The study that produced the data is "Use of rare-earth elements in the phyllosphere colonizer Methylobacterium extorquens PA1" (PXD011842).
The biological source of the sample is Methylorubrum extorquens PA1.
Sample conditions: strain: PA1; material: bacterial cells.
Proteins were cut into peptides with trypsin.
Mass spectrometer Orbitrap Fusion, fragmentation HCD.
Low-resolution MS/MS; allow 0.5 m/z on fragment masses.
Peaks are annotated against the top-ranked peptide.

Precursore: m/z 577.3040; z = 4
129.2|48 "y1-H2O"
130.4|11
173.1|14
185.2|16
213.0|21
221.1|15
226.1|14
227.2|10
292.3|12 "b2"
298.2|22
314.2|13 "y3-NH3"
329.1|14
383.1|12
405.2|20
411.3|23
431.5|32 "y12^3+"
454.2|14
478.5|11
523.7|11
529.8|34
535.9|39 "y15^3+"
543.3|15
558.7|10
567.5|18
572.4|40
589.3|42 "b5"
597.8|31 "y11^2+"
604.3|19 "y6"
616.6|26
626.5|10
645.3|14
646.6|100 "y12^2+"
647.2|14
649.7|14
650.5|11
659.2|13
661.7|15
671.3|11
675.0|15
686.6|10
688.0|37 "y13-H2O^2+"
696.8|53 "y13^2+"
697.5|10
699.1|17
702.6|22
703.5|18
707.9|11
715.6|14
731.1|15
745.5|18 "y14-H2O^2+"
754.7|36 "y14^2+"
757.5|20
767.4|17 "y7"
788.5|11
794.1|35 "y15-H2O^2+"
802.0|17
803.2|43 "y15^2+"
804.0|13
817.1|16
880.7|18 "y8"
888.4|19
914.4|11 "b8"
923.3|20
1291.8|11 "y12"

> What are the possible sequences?
1) YKPEAIPDTPADKLYSEGLAK, 99%

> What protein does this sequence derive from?
Outer membrane protein assembly factor BamD (bamD, A0A2N9AQJ1), residues 38 to 58.

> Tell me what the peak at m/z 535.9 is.
m/z 535.9 corresponds to y15^3+, i.e. the last 15 residues (PDTPADKLYSEGLAK), charge 3+.